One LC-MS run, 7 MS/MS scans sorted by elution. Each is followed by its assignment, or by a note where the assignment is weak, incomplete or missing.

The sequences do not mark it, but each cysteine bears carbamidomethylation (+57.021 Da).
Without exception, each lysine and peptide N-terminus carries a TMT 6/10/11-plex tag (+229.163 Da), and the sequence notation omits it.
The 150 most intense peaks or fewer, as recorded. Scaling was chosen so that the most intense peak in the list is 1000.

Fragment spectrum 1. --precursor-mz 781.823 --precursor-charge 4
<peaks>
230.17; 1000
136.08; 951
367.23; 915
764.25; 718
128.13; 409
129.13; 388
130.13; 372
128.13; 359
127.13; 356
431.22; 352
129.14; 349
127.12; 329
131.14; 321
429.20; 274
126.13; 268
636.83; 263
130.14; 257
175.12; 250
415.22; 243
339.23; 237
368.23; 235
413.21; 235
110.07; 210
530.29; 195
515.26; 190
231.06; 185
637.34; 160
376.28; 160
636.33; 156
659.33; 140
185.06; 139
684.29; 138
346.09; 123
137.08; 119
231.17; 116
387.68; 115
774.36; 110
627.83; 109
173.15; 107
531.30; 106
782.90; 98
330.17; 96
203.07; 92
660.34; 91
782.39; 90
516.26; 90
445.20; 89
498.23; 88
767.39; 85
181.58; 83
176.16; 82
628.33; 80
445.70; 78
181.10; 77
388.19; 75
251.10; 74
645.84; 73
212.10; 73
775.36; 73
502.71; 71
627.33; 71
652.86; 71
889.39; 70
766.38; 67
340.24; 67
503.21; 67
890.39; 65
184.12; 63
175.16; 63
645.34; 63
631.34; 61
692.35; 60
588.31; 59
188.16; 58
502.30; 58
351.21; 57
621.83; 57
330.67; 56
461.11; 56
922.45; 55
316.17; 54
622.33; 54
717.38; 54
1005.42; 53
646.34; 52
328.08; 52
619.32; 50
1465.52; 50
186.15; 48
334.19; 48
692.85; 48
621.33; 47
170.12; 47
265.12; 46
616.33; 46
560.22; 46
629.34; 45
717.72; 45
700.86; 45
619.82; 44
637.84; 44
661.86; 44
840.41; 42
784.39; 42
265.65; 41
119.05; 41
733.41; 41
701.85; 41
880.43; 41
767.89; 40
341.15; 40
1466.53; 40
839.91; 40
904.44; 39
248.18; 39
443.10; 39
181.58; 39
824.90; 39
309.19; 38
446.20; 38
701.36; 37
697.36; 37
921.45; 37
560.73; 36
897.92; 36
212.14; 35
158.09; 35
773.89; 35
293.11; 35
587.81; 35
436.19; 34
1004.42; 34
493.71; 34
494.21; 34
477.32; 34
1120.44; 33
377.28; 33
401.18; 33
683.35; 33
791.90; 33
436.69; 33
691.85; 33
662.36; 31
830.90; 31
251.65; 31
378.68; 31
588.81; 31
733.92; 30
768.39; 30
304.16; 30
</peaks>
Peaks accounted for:
  110.07 immonium H
  126.13 tag reporter
  127.12 tag reporter
  127.13 tag reporter
  128.13 tag reporter
  128.13 tag reporter
  129.13 tag reporter
  129.14 tag reporter
  130.13 tag reporter
  130.14 tag reporter
  131.14 tag reporter
  136.08 immonium Y
  137.08 immonium Y M+1
  158.09 y1-NH3
  175.12 y1
  184.12 b1^2
  230.17 whole tag
  231.17 whole tag M+1
  265.65 b2^2
  304.16 y2
  330.17 b3^2
  330.67 b3^2 M+1
  339.23 a1
  340.24 a1 M+1
  341.15 internal PNE
  346.09 internal DDD
  351.21 internal PPR
  367.23 b1
  368.23 b1 M+1
  378.68 b4-H2O^2
  387.68 b4^2
  388.19 b4^2 M+1
  401.18 y3-NH3
  436.19 b5-H2O^2
  436.69 b5-H2O^2 M+1
  445.20 b5^2
  445.70 b5^2 M+1
  446.20 b5^2 M+2
  461.11 internal DDDD
  493.71 b6-H2O^2
  494.21 b6-H2O^2 M+1
  498.23 y4-NH3
  502.30 a2
  502.71 b6^2
  503.21 b6^2 M+1
  515.26 y4
  516.26 y4 M+1
  530.29 b2
  531.30 b2 M+1
  560.22 b7^2
  560.73 b7^2 M+1
  587.81 y10-H3PO4^2
  631.34 a3
  636.33 y11-H3PO4^2
  659.33 b3
  660.34 b3 M+1
  697.36 y6-H3PO4
  774.36 b4
  775.36 b4 M+1
  784.39 y7-H3PO4
  889.39 b5
  890.39 b5 M+1
  921.45 y8-H3PO4
  1004.42 b6
Plausible peptides:
1) HYEDDDDDDDYQPPRHSS(+79.97)LPNER (prob. 0.70)
2) HYEDDDDDDDYQPPRHS(+79.97)SLPNER (prob. 0.25)
These differ only in where the modification sits.

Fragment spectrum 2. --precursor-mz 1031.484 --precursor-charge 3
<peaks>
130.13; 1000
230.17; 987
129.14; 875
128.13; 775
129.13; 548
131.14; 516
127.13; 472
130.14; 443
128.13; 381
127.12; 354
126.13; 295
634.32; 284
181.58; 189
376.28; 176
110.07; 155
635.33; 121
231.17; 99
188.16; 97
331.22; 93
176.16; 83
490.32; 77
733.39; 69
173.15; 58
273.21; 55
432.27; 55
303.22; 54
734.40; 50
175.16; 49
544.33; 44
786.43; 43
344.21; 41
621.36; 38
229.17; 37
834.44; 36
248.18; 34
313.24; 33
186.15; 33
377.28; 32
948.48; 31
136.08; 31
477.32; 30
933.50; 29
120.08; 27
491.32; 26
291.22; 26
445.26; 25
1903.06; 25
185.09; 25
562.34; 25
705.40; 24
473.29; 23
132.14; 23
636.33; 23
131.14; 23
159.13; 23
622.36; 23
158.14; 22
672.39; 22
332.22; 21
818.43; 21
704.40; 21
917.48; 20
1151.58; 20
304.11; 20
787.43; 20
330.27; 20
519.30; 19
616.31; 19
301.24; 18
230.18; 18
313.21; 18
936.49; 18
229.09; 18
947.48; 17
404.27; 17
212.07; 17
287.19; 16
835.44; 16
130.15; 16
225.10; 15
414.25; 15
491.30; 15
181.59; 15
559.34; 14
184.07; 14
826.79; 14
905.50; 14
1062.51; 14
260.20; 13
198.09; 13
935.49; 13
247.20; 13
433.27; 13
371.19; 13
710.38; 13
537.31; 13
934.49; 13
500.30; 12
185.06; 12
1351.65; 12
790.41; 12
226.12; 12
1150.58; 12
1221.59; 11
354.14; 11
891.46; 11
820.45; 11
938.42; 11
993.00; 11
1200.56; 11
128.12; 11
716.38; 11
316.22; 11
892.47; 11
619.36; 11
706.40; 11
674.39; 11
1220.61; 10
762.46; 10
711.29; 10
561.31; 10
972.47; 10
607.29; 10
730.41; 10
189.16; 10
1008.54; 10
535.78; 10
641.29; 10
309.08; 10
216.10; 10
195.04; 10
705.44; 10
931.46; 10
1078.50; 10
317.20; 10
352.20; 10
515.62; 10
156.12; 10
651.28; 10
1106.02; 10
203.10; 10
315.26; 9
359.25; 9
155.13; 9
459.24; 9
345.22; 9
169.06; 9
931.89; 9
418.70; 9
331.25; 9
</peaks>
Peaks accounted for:
  126.13 tag reporter
  127.12 tag reporter
  127.13 tag reporter
  128.12 tag reporter
  128.13 tag reporter
  128.13 tag reporter
  129.13 tag reporter
  129.14 tag reporter
  130.13 tag reporter
  130.14 tag reporter
  130.15 tag reporter
  131.14 tag reporter
  131.14 tag reporter
  132.14 tag reporter M+1
  136.08 immonium Y
  230.17 whole tag
  231.17 whole tag M+1
  303.22 a1
  304.11 internal TSD
  331.22 b1
  332.22 b1 M+1
  359.25 y1-NH3
  376.28 y1
  377.28 y1 M+1
  404.27 a2
  414.25 b2-H2O
  432.27 b2
  433.27 b2 M+1
  473.29 y2-NH3
  490.32 y2
  491.30 a3
  491.32 y2 M+1
  519.30 b3
  616.31 b4-H2O
  621.36 y3
  622.36 y3 M+1
  634.32 b4
  635.33 b4 M+1
  636.33 b4 M+2
  704.40 y4-CH4SO
  705.40 a5
  706.40 a5 M+1
  733.39 b5
  734.40 b5 M+1
  818.43 y5-CH4SO
  834.44 b6
  835.44 b6 M+1
  917.48 b7-H2O
  935.49 b7
  947.48 y6-CH4SO
  1062.51 y7-CH4SO
  1150.58 b9
Plausible peptides:
1) TTSDVTTTNSY(+79.97)EKDENM(+15.99)MNK (prob. 0.60)
2) TTSDVTTTNS(+79.97)YEKDENM(+15.99)MNK (prob. 0.35)
These differ only in where the modification sits.

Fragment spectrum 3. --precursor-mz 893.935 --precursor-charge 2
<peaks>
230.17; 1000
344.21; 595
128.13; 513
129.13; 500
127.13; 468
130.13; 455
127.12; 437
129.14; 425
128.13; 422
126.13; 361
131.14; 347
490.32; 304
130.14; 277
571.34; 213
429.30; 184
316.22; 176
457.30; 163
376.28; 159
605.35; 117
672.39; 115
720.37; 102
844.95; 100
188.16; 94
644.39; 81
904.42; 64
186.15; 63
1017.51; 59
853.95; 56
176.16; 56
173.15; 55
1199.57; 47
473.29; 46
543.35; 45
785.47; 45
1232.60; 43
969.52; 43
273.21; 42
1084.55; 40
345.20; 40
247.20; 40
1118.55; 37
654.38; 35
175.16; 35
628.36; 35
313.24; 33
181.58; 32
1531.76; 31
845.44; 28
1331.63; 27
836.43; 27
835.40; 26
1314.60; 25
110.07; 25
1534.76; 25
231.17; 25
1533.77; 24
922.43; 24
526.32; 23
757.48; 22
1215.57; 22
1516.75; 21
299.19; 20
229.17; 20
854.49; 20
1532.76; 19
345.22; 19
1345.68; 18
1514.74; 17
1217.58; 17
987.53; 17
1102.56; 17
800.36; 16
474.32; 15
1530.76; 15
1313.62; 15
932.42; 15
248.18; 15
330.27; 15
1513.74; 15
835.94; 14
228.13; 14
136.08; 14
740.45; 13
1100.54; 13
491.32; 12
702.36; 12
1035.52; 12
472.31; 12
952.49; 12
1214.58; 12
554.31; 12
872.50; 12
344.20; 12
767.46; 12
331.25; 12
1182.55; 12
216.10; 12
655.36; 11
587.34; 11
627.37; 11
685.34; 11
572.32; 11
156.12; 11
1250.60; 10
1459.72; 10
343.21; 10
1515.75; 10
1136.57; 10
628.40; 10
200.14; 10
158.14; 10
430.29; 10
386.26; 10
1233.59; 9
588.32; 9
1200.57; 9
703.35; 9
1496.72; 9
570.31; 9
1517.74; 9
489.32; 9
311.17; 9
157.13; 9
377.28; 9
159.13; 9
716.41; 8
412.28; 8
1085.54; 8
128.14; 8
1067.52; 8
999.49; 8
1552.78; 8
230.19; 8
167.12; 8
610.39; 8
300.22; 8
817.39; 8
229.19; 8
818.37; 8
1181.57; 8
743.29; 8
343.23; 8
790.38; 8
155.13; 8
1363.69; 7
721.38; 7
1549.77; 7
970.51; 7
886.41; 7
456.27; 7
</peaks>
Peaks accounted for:
  126.13 tag reporter
  127.12 tag reporter
  127.13 tag reporter
  128.13 tag reporter
  128.13 tag reporter
  128.14 tag reporter
  129.13 tag reporter
  129.14 tag reporter
  130.13 tag reporter
  130.14 tag reporter
  131.14 tag reporter
  200.14 internal IN-CO
  216.10 internal NT
  228.13 internal IN
  230.17 whole tag
  231.17 whole tag M+1
  316.22 a1
  344.21 b1
  345.22 b1 M+1
  376.28 y1
  377.28 y1 M+1
  429.30 a2
  457.30 b2
  472.31 y2-H2O
  473.29 y2-NH3
  490.32 y2
  491.32 y2 M+1
  543.35 a3
  554.31 b3-NH3
  571.34 b3
  587.34 y3-H2O
  588.32 y3-NH3
  605.35 y3
  644.39 a4
  654.38 b4-H2O
  655.36 b4-NH3
  672.39 b4
  702.36 y4-H2O
  703.35 y4-NH3
  720.37 y4
  721.38 y4 M+1
  757.48 a5
  767.46 b5-H2O
  785.47 b5
  817.39 y5-H2O
  818.37 y5-NH3
  835.40 y5
  844.95 precursor-H3PO4^2
  845.44 precursor-H3PO4^2 M+1
  854.49 b6-H3PO4
  904.42 y6-H3PO4
  969.52 b7-H3PO4
  1017.51 y7-H3PO4
  1084.55 b8-H3PO4
  1118.55 y8-H3PO4
  1199.57 b9-H3PO4
  1200.57 b9-H3PO4 M+1
  1232.60 y9-H3PO4
  1233.59 y9-H3PO4 M+1
  1313.62 b10-H3PO4
  1345.68 y10-H3PO4
Plausible peptides:
1) NINTLS(+79.97)DDDNK (prob. 0.99)
Modifications: phosphorylation on S6
Formula: C65[13C]8H122N17[15N]2O30P
Matched intensity: 84%

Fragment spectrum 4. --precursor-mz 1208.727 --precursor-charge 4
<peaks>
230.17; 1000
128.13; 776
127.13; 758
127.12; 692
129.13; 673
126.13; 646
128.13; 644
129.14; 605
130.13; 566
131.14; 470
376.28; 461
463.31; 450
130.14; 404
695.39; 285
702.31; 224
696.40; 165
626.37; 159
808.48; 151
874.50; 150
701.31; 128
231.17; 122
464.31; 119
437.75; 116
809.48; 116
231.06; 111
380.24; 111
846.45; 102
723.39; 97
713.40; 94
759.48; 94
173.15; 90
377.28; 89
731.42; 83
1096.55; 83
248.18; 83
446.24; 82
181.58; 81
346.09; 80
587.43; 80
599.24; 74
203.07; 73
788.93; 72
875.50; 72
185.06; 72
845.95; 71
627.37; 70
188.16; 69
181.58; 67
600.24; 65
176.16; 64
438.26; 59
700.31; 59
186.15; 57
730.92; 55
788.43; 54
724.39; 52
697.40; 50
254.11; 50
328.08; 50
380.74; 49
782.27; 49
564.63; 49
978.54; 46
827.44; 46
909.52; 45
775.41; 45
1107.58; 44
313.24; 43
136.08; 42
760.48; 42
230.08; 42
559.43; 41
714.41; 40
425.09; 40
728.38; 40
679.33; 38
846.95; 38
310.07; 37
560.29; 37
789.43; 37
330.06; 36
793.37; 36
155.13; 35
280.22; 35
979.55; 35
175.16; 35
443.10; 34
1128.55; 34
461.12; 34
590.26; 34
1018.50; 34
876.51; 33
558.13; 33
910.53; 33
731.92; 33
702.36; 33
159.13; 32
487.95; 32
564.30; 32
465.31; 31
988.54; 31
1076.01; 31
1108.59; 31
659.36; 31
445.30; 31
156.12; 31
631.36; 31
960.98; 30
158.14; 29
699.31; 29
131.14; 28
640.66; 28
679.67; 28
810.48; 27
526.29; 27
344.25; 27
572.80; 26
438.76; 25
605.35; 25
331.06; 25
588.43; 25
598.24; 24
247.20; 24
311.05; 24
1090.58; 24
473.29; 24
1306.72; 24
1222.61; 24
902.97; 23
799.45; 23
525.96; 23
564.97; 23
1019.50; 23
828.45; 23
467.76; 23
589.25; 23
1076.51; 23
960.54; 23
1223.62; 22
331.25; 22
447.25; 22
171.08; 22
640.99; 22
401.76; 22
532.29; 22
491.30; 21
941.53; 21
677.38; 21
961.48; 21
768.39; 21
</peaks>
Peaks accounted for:
  126.13 tag reporter
  127.12 tag reporter
  127.13 tag reporter
  128.13 tag reporter
  128.13 tag reporter
  129.13 tag reporter
  129.14 tag reporter
  130.13 tag reporter
  130.14 tag reporter
  131.14 tag reporter
  131.14 tag reporter
  136.08 immonium Y
  230.17 whole tag
  231.17 whole tag M+1
  346.09 internal DDD
  376.28 y1
  377.28 y1 M+1
  380.24 b3^2
  380.74 b3^2 M+1
  437.75 b4^2
  438.26 b4^2 M+1
  438.76 b4^2 M+2
  445.30 y2-H2O
  461.12 internal DDDD
  463.31 y2
  464.31 y2 M+1
  465.31 y2 M+2
  525.96 b8^3
  526.29 b8^3 M+1
  559.43 a1
  564.30 b9^3
  564.63 b9^3 M+1
  564.97 b9^3 M+2
  587.43 b1
  588.43 b1 M+1
  626.37 y3
  627.37 y3 M+1
  640.66 b11^3
  640.99 b11^3 M+1
  695.39 y4-H3PO4
  696.40 y4-H3PO4 M+1
  697.40 y4-H3PO4 M+2
  702.36 internal DDNK
  730.92 b7^2
  731.42 b7^2 M+1
  731.92 b7^2 M+2
  759.48 b3
  760.48 b3 M+1
  788.43 b8^2
  788.93 b8^2 M+1
  789.43 b8^2 M+2
  793.37 y4
  808.48 y5-H3PO4
  809.48 y5-H3PO4 M+1
  810.48 y5-H3PO4 M+2
  845.95 b9^2
  846.45 b9^2 M+1
  846.95 b9^2 M+2
  874.50 b4
  875.50 b4 M+1
  876.51 b4 M+2
  902.97 b10^2
  909.52 y6-H3PO4
  910.53 y6-H3PO4 M+1
  988.54 b5
Plausible peptides:
1) KGDDNKDDDNDDDDDDDDNDDDDDDES(+79.97)TIS(+79.97)YSK (prob. 0.85)
Modifications: phosphorylation on S27 and phosphorylation on S30
Formula: C173[13C]16H285N43[15N]4O96P2
Matched intensity: 76%

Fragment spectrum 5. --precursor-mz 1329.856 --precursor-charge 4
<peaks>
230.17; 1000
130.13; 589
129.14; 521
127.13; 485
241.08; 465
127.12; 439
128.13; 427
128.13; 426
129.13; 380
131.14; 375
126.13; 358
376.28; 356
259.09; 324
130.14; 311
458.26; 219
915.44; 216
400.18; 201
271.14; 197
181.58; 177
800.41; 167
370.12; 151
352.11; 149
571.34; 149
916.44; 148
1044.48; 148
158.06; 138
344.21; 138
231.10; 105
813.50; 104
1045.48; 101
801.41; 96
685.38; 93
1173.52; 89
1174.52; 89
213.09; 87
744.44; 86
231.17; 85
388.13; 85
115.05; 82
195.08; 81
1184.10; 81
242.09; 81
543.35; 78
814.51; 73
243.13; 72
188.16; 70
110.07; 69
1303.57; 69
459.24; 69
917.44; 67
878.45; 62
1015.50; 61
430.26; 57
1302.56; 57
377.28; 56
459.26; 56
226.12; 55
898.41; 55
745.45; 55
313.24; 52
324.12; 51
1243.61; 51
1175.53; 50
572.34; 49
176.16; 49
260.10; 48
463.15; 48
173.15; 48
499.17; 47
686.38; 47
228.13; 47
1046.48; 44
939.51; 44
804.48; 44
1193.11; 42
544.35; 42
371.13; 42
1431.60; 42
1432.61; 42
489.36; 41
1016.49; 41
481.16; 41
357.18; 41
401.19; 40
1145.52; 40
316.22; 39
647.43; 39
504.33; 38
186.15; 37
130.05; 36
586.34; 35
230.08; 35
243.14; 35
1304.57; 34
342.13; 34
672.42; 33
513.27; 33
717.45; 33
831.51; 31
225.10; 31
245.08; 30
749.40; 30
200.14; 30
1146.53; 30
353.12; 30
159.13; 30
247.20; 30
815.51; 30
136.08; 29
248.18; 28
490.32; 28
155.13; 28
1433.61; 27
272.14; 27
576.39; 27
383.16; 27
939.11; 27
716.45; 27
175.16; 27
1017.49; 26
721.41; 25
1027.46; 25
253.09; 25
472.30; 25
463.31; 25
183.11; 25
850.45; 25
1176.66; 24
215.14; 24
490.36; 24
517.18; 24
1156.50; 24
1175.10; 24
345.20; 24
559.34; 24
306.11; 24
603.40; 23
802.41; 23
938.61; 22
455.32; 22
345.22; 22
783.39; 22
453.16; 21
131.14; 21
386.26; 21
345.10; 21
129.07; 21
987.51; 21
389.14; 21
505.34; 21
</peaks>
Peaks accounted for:
  126.13 tag reporter
  127.12 tag reporter
  127.13 tag reporter
  128.13 tag reporter
  128.13 tag reporter
  129.13 tag reporter
  129.14 tag reporter
  130.13 tag reporter
  130.14 tag reporter
  131.14 tag reporter
  131.14 tag reporter
  136.08 immonium Y
  230.17 whole tag
  231.17 whole tag M+1
  316.22 a1
  344.21 b1
  345.10 internal NDD
  345.22 b1 M+1
  370.12 internal EEE-H2O
  371.13 internal EEE-H2O M+1
  376.28 y1
  377.28 y1 M+1
  388.13 internal EEE
  389.14 internal EEE M+1
  430.26 a2
  458.26 b2
  459.26 b2 M+1
  489.36 y2
  490.36 y2 M+1
  517.18 internal EEEE
  543.35 a3
  544.35 a3 M+1
  571.34 b3
  572.34 b3 M+1
  647.43 y4
  685.38 b4
  686.38 b4 M+1
  716.45 y5-H2O
  783.39 b5-NH3
  800.41 b5
  801.41 b5 M+1
  802.41 b5 M+2
  813.50 y6-H2O
  814.51 y6-H2O M+1
  815.51 y6-H2O M+2
  831.51 y6
  898.41 b6-NH3
  915.44 b6
  916.44 b6 M+1
  917.44 b6 M+2
  938.61 y11-NH3^2
  939.11 y11-NH3^2 M+1
  1016.49 a7
  1017.49 a7 M+1
  1027.46 b7-NH3
  1044.48 b7
  1045.48 b7 M+1
  1046.48 b7 M+2
  1145.52 a8
  1146.53 a8 M+1
  1156.50 b8-NH3
  1173.52 b8
  1174.52 b8 M+1
  1175.53 b8 M+2
  1302.56 b9
  1303.57 b9 M+1
  1304.57 b9 M+2
  1431.60 b10
  1432.61 b10 M+1
  1433.61 b10 M+2
Plausible peptides:
1) NNLNDDEEEEEEEEEEEEEENDDY(+79.97)DVTFKKPSGTIK (prob. 0.55)
2) NNLNDDEEEEEEEEEEEEEENDDYDVT(+79.97)FKKPSGTIK (prob. 0.25)
3) NNLNDDEEEEEEEEEEEEEENDDYDVTFKKPS(+79.97)GTIK (prob. 0.05)
These differ only in where the modification sits.

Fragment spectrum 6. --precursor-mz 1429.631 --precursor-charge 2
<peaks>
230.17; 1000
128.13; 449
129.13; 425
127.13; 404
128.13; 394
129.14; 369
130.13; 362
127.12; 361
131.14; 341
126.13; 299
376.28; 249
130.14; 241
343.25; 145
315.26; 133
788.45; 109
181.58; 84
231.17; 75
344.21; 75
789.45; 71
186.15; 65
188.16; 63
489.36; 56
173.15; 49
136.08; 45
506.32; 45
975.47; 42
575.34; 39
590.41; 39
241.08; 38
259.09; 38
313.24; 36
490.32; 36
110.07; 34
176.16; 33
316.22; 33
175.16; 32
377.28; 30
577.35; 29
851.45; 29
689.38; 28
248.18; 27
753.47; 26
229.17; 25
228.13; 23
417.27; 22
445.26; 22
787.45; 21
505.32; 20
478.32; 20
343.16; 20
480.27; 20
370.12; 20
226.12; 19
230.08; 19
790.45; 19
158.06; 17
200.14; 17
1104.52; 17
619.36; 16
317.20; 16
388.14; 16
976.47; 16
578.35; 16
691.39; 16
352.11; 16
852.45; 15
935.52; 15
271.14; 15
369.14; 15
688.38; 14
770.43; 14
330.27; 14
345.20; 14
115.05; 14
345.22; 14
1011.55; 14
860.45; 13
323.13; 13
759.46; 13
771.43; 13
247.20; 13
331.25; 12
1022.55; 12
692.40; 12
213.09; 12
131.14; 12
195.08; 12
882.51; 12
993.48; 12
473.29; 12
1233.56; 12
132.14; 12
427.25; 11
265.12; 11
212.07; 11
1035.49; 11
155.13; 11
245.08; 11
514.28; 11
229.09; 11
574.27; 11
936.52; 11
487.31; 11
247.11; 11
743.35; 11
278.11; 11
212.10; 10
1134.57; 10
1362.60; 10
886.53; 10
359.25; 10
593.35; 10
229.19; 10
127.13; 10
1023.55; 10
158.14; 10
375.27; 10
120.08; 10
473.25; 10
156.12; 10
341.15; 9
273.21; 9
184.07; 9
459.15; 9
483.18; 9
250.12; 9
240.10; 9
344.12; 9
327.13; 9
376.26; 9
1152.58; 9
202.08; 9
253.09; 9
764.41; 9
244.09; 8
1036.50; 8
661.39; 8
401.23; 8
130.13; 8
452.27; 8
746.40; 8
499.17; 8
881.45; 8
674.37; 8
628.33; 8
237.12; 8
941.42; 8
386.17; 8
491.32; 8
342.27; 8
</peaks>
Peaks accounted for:
  126.13 tag reporter
  127.12 tag reporter
  127.13 tag reporter
  127.13 tag reporter
  128.13 tag reporter
  128.13 tag reporter
  129.13 tag reporter
  129.14 tag reporter
  130.13 tag reporter
  130.13 tag reporter
  130.14 tag reporter
  131.14 tag reporter
  131.14 tag reporter
  132.14 tag reporter M+1
  136.08 immonium Y
  230.17 whole tag
  231.17 whole tag M+1
  315.26 a1
  343.25 b1
  359.25 y1-NH3
  370.12 internal EEE-H2O
  376.28 y1
  377.28 y1 M+1
  388.14 internal EEE
  478.32 a2
  489.36 y2
  506.32 b2
  575.34 b3-H3PO4
  590.41 y3
  689.38 b4-H3PO4
  746.40 b5-H3PO4
  753.47 y4
  860.45 b6-H3PO4
  882.51 y5
  975.47 b7-H3PO4
  1011.55 y6
  1104.52 b8-H3PO4
  1233.56 b9-H3PO4
  1362.60 b10-H3PO4
Plausible peptides:
1) IYS(+79.97)NGNDEEEEEEEEYTLK (prob. 0.99)
Modifications: phosphorylation on S3
Formula: C113[13C]8H183N24[15N]2O51P
Matched intensity: 74%

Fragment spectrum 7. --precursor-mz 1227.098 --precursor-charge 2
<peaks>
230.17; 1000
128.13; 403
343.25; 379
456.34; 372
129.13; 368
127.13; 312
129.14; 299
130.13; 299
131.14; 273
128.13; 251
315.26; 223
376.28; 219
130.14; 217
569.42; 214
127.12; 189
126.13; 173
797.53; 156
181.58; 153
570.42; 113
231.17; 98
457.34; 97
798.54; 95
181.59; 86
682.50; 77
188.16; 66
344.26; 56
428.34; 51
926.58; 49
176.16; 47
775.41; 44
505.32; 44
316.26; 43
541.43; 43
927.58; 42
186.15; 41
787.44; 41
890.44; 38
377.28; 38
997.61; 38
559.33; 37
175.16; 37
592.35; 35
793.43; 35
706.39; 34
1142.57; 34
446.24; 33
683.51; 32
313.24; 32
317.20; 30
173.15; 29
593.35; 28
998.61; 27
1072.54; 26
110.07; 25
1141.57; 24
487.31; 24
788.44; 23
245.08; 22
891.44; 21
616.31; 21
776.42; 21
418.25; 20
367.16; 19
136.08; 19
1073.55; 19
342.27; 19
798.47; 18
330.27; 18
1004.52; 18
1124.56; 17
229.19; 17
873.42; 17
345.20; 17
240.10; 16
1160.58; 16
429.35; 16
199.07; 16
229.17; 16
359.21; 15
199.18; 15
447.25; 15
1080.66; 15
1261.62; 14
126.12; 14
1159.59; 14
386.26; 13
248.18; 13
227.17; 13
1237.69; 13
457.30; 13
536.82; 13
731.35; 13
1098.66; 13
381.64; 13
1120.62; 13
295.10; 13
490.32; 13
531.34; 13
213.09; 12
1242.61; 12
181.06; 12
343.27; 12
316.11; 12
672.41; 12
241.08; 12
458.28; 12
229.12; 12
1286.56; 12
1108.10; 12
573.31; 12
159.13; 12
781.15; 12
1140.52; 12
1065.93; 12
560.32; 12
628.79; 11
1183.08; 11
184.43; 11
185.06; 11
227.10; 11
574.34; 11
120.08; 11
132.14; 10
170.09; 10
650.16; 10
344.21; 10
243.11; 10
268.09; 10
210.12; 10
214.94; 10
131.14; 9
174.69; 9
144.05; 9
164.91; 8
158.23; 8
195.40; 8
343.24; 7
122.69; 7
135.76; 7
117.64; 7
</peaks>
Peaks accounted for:
  126.12 tag reporter
  126.13 tag reporter
  127.12 tag reporter
  127.13 tag reporter
  128.13 tag reporter
  128.13 tag reporter
  129.13 tag reporter
  129.14 tag reporter
  130.13 tag reporter
  130.14 tag reporter
  131.14 tag reporter
  131.14 tag reporter
  132.14 tag reporter M+1
  199.18 internal LL-CO
  227.17 internal LL
  229.12 internal LD
  230.17 whole tag
  231.17 whole tag M+1
  245.08 internal DE
  315.26 a1
  316.11 internal DEA
  316.26 a1 M+1
  343.25 b1
  344.26 b1 M+1
  376.28 y1
  377.28 y1 M+1
  428.34 a2
  429.35 a2 M+1
  456.34 b2
  457.34 b2 M+1
  487.31 y2-H2O
  505.32 y2
  541.43 a3
  569.42 b3
  570.42 b3 M+1
  574.34 y3-H2O
  592.35 y3
  593.35 y3 M+1
  682.50 b4
  683.51 b4 M+1
  706.39 y4
  775.41 y5-H3PO4
  776.42 y5-H3PO4 M+1
  797.53 b5
  798.54 b5 M+1
  890.44 y6-H3PO4
  891.44 y6-H3PO4 M+1
  926.58 b6
  927.58 b6 M+1
  997.61 b7
  998.61 b7 M+1
  1080.66 b8-H2O
  1098.66 b8
Plausible peptides:
1) ILLLDEATSS(+79.97)LDS(+79.97)NSEK (prob. 0.35)
2) ILLLDEATS(+79.97)SLDS(+79.97)NSEK (prob. 0.30)
3) ILLLDEATS(+79.97)S(+79.97)LDSNSEK (prob. 0.20)
4) ILLLDEAT(+79.97)SSLDS(+79.97)NSEK (prob. 0.05)
These differ only in where the modification sits.

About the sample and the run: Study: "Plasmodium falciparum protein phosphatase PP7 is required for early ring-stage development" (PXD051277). Sampled organism(s): Plasmodium falciparum 3D7. Conditions of this sample: strain: 3D7 DiCre PP7-HA:loxP; material: schizonts (saponin-lysed parasite pellet); medium: RPMI 1640 with Albumax II in human erythrocytes; extract: SMOAC phosphopeptide enrichment, basic reversed-phase fractionation; tmt channels: vehicle (DMSO) vs rapamycin-induced PP7 disruption, 5 each; fraction: fraction 4. The enzyme used for digestion was trypsin. MS instrument: Orbitrap Eclipse | fragmentation: HCD.